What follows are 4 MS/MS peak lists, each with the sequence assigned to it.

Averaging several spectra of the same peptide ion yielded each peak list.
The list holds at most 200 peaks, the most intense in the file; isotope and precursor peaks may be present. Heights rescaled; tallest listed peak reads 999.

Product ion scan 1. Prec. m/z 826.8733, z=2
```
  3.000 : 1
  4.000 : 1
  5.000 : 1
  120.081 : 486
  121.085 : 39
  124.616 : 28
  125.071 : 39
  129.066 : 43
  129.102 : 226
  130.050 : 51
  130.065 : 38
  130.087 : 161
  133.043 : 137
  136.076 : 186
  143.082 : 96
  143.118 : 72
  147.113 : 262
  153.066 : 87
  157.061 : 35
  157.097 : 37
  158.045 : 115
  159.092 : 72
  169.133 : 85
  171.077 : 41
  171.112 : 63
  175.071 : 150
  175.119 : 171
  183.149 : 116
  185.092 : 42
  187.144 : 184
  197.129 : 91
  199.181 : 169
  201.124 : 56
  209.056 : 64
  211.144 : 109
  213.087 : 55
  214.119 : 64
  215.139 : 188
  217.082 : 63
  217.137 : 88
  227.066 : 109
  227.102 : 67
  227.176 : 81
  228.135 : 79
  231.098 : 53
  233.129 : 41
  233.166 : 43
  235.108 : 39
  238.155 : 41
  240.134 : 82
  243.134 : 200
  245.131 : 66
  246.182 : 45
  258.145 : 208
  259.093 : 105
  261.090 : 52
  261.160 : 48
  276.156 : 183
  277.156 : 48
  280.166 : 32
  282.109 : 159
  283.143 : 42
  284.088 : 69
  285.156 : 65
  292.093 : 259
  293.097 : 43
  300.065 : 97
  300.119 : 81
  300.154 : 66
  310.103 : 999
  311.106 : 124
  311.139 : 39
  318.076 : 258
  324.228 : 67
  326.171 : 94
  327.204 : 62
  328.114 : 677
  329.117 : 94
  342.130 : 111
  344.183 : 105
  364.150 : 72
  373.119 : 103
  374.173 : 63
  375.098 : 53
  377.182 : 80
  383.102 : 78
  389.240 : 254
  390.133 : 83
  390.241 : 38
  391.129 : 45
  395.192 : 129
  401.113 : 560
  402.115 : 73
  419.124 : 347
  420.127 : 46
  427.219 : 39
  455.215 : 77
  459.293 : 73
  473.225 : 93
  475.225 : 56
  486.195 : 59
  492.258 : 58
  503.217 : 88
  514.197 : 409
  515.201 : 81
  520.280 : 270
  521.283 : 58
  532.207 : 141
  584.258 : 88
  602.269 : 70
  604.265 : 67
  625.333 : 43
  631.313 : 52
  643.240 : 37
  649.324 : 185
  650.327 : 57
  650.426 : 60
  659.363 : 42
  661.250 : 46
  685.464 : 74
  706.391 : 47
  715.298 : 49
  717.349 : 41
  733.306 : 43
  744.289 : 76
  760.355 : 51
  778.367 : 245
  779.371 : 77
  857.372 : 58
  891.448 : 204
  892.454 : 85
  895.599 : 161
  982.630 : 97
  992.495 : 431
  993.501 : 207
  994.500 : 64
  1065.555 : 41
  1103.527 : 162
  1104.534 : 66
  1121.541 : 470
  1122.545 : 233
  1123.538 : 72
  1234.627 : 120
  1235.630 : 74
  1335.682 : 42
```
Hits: {"(fo)-EC(cam)TLETLEEMLEK": "confident, 99%"}
Bond coverage: 12 of 12
Order taken from the database: none
Peak identities: 401.113 b3-H2O, 1121.541 y9, 992.495 y8, 514.197 b4-H2O, 419.124 b3, 520.280 y4, 147.113 y1, 318.076 b2, 389.240 y3, 778.367 y6, 1122.545 y9 iso1, 129.102 y1-H2O, 258.145 y2-H2O, 993.501 y8 iso1, 891.448 y7, 649.324 y5, 276.156 y2, 1103.527 y9-H2O, 130.087 y1-NH3, 532.207 b4, 133.043 imm. C(cam), 1234.627 y10, 158.045 b1, 344.183 int TLE, 300.065 b2-H2O, 326.171 int TLE-H2O, 473.225 int ETLE, 503.217 int LEEM, 892.454 y7 iso1, 390.133 int EEM, 515.201 b4-H2O iso1, 779.371 y6 iso1, 744.289 b6-H2O, 1235.630 y10 iso1, 402.115 b3-H2O iso1, 1123.538 y9 iso2, 1104.534 y9-H2O iso1, 994.500 y8 iso2, 374.173 int EML, 521.283 y4 iso1, 857.372 b7-H2O, 650.327 y5 iso1, 631.313 y5-H2O, 760.355 y6-H2O, 130.050 a1, 277.156 y2 iso1, 661.250 b5, 420.127 b3 iso1, 391.129 a3, 1335.682 y11, 390.241 y3 iso1, 643.240 b5-H2O

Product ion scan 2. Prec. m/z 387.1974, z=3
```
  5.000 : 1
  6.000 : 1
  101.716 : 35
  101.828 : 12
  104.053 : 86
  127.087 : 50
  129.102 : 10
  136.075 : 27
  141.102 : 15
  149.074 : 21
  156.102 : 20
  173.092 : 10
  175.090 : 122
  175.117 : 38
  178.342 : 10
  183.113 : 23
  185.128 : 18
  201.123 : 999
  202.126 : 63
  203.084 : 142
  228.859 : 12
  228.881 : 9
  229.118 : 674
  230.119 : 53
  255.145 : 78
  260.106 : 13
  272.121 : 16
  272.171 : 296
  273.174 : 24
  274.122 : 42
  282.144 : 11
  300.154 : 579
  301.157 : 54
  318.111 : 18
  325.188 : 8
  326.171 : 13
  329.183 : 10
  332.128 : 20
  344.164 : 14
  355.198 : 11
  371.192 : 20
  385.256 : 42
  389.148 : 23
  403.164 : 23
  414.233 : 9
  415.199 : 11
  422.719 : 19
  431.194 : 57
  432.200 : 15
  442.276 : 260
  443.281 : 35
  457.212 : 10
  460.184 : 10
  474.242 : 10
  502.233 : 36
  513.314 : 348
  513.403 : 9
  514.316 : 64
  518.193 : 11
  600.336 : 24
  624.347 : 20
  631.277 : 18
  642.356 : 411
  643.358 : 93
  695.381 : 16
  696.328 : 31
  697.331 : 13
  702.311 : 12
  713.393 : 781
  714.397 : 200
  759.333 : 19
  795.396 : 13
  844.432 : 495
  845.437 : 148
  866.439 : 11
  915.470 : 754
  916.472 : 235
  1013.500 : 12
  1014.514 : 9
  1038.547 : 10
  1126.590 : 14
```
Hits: {"DIAM(ox)AEAGIPR": "confident, 99%"}
Bond coverage: 9 of 10
Order taken from the database: D1-I2
Peak identities: 201.123 a2, 713.393 y7, 229.118 b2, 300.154 b3, 642.356 y6, 513.314 y5, 272.171 y2, 442.276 y4, 714.397 y7 iso1, 643.358 y6 iso1, 104.053 imm. M, 255.145 y2-NH3, 514.316 y5 iso1, 202.126 a2 iso1, 301.157 b3 iso1, 230.119 b2 iso1, 385.256 y3, 175.117 y1, 443.281 y4 iso1, 273.174 y2 iso1, 371.192 int EAGI, 624.347 y6-H2O, 185.128 int IA, 695.381 y7-H2O, 272.121 int AEA, 282.144 b3-H2O

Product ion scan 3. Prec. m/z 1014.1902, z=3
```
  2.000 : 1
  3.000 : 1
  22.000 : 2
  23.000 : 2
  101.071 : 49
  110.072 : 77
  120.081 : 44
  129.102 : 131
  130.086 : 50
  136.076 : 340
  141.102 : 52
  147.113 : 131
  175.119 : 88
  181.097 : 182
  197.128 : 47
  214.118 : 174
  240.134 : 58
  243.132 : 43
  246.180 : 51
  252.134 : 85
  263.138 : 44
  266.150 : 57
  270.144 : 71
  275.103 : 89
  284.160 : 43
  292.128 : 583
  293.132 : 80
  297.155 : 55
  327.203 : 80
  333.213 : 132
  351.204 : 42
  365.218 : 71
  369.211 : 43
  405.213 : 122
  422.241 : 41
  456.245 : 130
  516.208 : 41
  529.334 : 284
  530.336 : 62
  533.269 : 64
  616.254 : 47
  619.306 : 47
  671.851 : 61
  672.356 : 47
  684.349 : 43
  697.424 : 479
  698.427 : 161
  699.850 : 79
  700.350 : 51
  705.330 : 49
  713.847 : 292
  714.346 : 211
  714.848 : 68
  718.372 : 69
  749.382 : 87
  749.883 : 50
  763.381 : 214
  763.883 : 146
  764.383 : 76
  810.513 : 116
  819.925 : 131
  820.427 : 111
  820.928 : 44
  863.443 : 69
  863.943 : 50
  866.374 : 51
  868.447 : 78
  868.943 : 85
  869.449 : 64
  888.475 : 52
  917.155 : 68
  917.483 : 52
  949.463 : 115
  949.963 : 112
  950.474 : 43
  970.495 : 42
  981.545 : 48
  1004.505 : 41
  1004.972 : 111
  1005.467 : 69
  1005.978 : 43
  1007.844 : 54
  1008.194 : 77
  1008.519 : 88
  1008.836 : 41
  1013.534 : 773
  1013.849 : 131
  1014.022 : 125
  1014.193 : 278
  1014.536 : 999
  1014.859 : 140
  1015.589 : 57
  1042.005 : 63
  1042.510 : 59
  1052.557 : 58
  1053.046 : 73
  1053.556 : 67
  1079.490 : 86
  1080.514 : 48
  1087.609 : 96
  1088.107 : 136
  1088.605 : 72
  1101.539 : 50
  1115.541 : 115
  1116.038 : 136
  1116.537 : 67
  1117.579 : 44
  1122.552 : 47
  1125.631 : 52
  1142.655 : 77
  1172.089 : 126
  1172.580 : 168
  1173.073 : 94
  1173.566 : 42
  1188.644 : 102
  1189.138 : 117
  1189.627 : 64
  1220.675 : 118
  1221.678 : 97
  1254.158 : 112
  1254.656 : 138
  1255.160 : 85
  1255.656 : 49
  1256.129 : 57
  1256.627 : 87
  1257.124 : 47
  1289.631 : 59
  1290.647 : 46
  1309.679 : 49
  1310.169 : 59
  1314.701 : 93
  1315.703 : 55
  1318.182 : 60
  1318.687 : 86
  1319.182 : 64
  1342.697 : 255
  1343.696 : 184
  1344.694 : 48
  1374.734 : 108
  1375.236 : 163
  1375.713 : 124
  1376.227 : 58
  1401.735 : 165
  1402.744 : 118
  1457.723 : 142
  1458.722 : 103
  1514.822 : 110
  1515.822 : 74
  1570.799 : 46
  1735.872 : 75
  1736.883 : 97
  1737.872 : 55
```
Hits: {"YQLQMSDGRPLHVISGDQGF(deam)LPAPVSVK": "confident, 99%"}
Bond coverage: 18 of 27
Order taken from the database: Y1-Q2, M5-D7, G8-R9, P10-L11, G16-D17, Q18-G19, P22-A23, P24-V25
Peak identities: 292.128 b2, 697.424 y7, 136.076 imm. Y, 713.847 b12++, 529.334 y5, 1014.193 prec+++, 763.381 b13++, 714.346 b12++ iso1, 698.427 y7 iso1, 763.883 b13++ iso1, 333.213 y3, 147.113 y1, 129.102 y1-H2O, 819.925 b14++, 405.213 b3, 810.513 y8, 949.463 b17++, 949.963 b17++ iso1, 1004.972 b18-NH3++, 820.427 b14++ iso1, 275.103 b2-NH3, 1008.519 prec-H2O+++ iso1, 1079.490 b9, 293.132 b2 iso1, 110.072 imm. H, 1008.194 prec-H2O+++, 764.383 b13++ iso2, 365.218 int PAPV, 863.443 b15++, 1005.467 b18-NH3++ iso1, 714.848 b12++ iso2, 917.155 y26+++, 533.269 b4, 1042.005 b19++, 530.336 y5 iso1, 1289.631 b11, 1042.510 b19++ iso1, 1310.169 y25-H2O++ iso1, 266.150 int PAP, 917.483 y26+++ iso1, 1125.631 y11-H2O, 866.374 b7, 246.180 y2, 130.086 y1-NH3, 863.943 b15++ iso1, 1309.679 y25-H2O++, 705.330 b12-NH3++, 101.071 imm. Q, 981.545 y19++, 197.128 int PV, 1290.647 b11 iso1, 820.928 b14++ iso2, 120.081 imm. F, 284.160 int PVS, 950.474 b17++ iso2, 1005.978 b18-NH3++ iso2, 1008.836 prec-H2O+++ iso2

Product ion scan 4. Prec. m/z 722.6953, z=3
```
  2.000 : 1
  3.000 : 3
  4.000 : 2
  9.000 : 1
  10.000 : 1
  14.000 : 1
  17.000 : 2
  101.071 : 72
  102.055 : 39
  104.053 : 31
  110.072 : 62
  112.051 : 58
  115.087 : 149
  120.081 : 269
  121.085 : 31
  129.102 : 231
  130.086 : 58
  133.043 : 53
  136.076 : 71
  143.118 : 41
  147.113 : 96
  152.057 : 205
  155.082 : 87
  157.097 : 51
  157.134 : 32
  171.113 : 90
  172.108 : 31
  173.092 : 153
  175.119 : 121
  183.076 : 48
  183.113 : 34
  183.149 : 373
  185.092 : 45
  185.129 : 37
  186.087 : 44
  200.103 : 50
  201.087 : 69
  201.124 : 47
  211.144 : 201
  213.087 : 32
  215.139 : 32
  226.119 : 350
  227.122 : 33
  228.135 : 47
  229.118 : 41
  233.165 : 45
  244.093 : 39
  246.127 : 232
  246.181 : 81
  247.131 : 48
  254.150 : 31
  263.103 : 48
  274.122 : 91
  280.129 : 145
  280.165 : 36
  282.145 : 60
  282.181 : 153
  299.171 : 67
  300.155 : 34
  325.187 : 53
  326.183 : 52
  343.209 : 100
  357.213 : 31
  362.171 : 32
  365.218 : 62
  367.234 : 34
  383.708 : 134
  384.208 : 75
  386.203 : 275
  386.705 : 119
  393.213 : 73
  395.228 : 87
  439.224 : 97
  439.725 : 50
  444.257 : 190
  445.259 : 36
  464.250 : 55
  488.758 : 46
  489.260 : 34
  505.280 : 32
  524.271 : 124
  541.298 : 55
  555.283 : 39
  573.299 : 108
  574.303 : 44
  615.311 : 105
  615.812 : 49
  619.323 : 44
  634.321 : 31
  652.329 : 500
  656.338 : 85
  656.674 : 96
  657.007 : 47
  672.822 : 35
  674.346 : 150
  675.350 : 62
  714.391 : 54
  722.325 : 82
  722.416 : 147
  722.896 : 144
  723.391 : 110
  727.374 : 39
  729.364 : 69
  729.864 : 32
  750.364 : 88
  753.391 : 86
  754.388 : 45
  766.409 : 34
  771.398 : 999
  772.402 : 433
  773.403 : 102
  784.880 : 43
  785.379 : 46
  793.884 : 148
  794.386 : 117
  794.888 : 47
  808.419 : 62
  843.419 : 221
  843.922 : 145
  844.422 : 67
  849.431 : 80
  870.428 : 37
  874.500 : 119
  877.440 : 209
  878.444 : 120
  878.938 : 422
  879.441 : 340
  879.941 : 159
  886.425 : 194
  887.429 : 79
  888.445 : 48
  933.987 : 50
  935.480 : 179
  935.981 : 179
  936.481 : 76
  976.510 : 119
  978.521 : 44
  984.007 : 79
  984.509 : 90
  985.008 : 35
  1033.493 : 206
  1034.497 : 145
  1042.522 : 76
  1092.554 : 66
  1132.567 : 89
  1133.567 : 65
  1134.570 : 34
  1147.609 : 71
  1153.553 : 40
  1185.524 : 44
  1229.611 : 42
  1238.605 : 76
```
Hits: {"GVPPSIEQPQ(deam)VFDPTETPAR": "fairly confident, 90%", "GVPPSIEQ(deam)PQVFDPTETPAR": "doubtful, 10%"}
Bond coverage: 12 of 19
Order taken from the database: G1-V2, P4-Q8, P9-Q10, P18-A19
Peak identities for the leading candidate: 771.398 y7, 652.329 int PPSIEQ, 772.402 y7 iso1, 386.203 y7++, 120.081 imm. F, 129.102 a2, 1033.493 y9, 886.425 y8, 444.257 y4, 674.346 y6, 1034.497 y9 iso1, 524.271 int PPSIE, 175.119 y1, 386.705 y7++ iso1, 573.299 y5, 773.403 y7 iso2, 343.209 y3, 1132.567 y10, 395.228 int PPSI, 753.391 y7-H2O, 656.338 y6-H2O, 887.429 y8 iso1, 101.071 imm. Q, 1133.567 y10 iso1, 808.419 b8, 675.350 y6 iso1, 282.145 int PPS, 326.183 y3-NH3, 157.097 b2, 888.445 b9-NH3, 754.388 y7-H2O iso1, 574.303 y5 iso1, 102.055 imm. E, 555.283 y5-H2O, 445.259 y4 iso1, 1134.570 y10 iso2, 362.171 int VFD, 121.085 imm. F iso1, 254.150 b3, 172.108 y3++

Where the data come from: organism=Escherichia coli. Dissociation method: HCD.